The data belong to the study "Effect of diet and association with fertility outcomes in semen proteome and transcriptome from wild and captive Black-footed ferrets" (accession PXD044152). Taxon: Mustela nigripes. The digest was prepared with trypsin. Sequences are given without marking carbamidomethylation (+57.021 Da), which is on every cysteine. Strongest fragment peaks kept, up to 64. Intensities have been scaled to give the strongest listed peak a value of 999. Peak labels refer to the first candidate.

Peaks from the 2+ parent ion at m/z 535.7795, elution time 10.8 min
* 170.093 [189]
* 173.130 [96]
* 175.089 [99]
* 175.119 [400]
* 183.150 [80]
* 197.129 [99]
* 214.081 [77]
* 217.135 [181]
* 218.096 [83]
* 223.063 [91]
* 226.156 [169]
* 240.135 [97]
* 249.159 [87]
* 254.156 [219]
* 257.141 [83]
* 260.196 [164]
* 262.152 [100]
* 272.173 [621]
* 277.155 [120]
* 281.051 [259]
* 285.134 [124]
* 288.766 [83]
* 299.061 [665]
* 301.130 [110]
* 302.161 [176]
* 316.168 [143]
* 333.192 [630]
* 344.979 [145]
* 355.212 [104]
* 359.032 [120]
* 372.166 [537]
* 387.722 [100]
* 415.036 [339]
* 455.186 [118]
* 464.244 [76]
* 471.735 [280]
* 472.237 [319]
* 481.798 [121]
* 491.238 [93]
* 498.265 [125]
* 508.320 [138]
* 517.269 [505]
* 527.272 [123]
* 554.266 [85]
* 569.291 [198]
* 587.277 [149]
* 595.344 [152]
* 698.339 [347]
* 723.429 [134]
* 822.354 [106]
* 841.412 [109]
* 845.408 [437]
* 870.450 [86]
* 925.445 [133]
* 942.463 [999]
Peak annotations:
- 175.119: y1
- 498.265: y3
- 569.291: y4
- 698.339: y5
- 845.408: y6
- 942.463: y7
- 471.735: y7++
- 226.156: b2
- 925.445: y7-NH3
- 355.212: b3-H2O
- 527.272: prec-NH3++
- 472.237: y7++ iso1
Best match: KPFEAHWR (0.99)
Mods: none; Formula: C51H71N15O11; Monoisotopic mass: 1069.5457 Da; Precursor mass error: -1.2 ppm; Share of listed intensity explained: 32%; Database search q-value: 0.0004; Protein match: Succinate dehydrogenase [ubiquinone] flavoprotein subunit, mitochondrial (SDHA, A0A8U0SN98); Neutral mass: 1069.544 Da